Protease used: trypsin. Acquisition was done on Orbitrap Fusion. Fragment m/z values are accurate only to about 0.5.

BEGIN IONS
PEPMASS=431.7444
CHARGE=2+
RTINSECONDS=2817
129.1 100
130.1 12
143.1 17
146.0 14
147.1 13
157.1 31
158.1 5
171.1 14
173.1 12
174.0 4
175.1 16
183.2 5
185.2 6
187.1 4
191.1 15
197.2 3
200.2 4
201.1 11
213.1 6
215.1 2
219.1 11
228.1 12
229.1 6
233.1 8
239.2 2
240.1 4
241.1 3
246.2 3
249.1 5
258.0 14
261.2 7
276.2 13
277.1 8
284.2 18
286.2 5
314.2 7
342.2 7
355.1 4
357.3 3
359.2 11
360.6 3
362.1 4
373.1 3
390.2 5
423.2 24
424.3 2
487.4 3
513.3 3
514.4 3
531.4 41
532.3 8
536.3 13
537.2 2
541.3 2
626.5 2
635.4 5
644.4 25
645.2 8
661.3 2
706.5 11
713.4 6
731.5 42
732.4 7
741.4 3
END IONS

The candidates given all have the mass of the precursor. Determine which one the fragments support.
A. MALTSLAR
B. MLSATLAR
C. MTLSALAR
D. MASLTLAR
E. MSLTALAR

Choice E, MSLTALAR. The number of matched b and y ions is 4 for A, 5 for B, 5 for C, 4 for D and 7 for E.

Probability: 99%
Assignments: y1-H2O at 157.1; y1 at 175.1; a2 at 191.1; b2-H2O at 201.1; b2 at 219.1; y2-H2O at 228.1; y2 at 246.2; b3-H2O at 314.2; y3-NH3 at 342.2; y3 at 359.2; y5-H2O at 513.3; y5 at 531.4; y5 isotope at 532.3; y6-H2O at 626.5; y6 at 644.4; y6 isotope at 645.2; y7-H2O at 713.4; y7 at 731.5; y7 isotope at 732.4